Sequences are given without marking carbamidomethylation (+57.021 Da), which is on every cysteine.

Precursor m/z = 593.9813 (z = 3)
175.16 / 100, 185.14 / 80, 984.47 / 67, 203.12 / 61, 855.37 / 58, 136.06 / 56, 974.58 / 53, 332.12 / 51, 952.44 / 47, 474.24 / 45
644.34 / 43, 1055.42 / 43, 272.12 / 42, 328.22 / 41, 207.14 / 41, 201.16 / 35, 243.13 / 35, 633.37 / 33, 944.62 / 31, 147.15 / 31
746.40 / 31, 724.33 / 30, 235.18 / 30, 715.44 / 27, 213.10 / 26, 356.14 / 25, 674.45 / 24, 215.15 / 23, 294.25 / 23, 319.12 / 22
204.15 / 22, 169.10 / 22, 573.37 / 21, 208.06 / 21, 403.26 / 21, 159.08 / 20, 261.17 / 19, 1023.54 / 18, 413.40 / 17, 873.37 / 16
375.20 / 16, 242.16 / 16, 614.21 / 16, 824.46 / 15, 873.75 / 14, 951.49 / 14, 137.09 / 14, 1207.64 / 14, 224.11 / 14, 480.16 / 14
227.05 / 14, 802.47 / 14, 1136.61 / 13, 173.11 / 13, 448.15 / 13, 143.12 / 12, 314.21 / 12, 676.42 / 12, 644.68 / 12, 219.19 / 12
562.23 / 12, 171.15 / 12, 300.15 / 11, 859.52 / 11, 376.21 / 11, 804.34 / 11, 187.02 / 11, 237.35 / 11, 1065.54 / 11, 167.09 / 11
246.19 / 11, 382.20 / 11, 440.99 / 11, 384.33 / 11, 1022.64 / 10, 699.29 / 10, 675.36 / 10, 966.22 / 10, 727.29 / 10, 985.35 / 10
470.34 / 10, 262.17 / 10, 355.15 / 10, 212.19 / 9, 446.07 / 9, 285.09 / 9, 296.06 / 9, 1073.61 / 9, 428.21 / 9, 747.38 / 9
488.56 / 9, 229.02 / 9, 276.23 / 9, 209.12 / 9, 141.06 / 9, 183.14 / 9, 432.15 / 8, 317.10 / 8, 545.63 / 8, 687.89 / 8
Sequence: DDFVHPIQLAAVAAAGGK, confident
Modifications: none; Calculated mass: 1778.9315 Da; Explained intensity: 24%; Bond coverage: 12 of 17; Protein match: indole-3-glycerol-phosphate synthase (AB1Y20_003223, A0AB34JD35); Residues: 204-221; Order not fixed by the main ion series: D1-H5, I7-Q8
Fragment ions: 203.12 is a2 | 332.12 is y4 | 952.44 is b8 | 474.24 is y6 | 644.34 is y8 | 243.13 is y3-H2O | 147.15 is y1 | 715.44 is y9 | 356.14 is b6²⁺ | 204.15 is y2 | 573.37 is y7 | 403.26 is y5 | 261.17 is y3 | 614.21 is b5 | 1207.64 is b11 | 1136.61 is b10 | 314.21 is y4-H2O | 1065.54 is b9

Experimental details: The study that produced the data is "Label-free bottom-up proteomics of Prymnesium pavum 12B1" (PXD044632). The sample was sourced from Prymnesium parvum. Cleavage enzyme: trypsin. Fragmentation: HCD; instrument: Orbitrap Fusion. The fragment scans are low resolution (about ±0.5 m/z).